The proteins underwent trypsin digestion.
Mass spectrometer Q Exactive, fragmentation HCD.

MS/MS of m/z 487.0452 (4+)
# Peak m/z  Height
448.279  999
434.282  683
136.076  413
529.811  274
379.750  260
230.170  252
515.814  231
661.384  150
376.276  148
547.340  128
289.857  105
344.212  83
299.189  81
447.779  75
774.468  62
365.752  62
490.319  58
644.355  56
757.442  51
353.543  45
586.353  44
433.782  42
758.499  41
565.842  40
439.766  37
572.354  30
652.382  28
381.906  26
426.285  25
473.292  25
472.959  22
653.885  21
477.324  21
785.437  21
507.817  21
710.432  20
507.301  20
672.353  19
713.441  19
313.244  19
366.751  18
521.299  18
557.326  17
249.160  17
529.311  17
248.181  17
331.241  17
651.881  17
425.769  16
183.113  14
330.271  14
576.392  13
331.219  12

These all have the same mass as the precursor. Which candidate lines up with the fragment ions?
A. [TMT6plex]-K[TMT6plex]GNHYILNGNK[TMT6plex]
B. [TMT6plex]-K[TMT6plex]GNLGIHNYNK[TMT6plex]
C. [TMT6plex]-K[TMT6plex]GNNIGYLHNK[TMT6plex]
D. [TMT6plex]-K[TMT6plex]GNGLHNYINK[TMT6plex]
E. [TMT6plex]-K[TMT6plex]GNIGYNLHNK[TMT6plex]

Candidate A. Matching the b and y ions to the spectrum gives 12 for A, 5 for B, 5 for C, 5 for D and 5 for E.

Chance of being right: 0.99
Identified fragments: 136.076 imm Y; 230.170 intact tag; 299.189 b4+++; 353.543 b5+++; 376.276 y1+; 379.750 b3++; 439.766 b4-NH3++; 448.279 b4++; 473.292 y2-NH3+; 490.319 y2+; 521.299 b5-NH3++; 529.811 b5++; 547.340 y3+; 586.353 b6++; 644.355 y4-NH3+; 661.384 y4+; 757.442 y5-NH3+; 758.499 b3+; 774.468 y5+